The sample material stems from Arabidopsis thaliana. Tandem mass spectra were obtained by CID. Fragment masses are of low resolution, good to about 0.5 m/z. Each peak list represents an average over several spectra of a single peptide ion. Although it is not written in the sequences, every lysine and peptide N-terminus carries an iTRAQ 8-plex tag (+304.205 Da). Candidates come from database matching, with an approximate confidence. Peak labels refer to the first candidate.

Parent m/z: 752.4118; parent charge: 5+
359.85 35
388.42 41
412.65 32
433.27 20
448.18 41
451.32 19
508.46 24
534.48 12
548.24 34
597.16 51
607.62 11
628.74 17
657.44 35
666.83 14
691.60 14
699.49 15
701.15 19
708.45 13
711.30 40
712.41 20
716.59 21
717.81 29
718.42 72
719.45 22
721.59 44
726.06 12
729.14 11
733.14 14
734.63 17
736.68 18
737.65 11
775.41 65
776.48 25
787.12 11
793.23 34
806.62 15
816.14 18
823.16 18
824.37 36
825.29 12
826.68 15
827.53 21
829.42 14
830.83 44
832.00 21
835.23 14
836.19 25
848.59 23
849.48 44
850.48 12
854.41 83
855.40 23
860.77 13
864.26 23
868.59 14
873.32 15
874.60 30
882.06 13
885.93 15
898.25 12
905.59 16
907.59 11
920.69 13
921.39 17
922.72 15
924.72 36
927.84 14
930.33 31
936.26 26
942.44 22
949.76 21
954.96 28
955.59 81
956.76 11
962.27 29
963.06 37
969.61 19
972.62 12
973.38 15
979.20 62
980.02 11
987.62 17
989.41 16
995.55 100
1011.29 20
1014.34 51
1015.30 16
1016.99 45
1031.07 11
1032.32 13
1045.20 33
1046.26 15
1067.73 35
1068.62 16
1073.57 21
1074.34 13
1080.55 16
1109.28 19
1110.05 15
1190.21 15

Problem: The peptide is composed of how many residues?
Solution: Residues: 29.

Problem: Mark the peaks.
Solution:
451.32: y1 +K
718.42: y4 +PIG
359.85: y4++
775.41: y5 +G
388.42: y5++
874.60: y6 +V
987.62: y7 +L
979.20: y25+++
548.24: b2 +NE
711.30: b3 +Y
824.37: b4 +L
942.44: b15++
1067.73: b17++ +HL
433.27: y1-H2O
969.61: y7-H2O
712.41: b3 iso1
719.45: y4 iso1
776.48: y5 iso1
825.29: b4 iso1

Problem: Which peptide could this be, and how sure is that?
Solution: NEYLAGDFVSLADLAHLPFTEYLVGPIGK
Confidence in the match: 0.99

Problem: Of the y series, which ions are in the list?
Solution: y1, y4, y5, y6, y7 and y25.

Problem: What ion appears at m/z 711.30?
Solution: m/z 711.30 is b3: the first 3 residues (NEY), charge 1+.

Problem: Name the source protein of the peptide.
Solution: Glutathione S-transferase F10 (GSTF10, P42761), residues 153 to 181.

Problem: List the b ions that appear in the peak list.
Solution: b2, b3, b4, b15 and b17.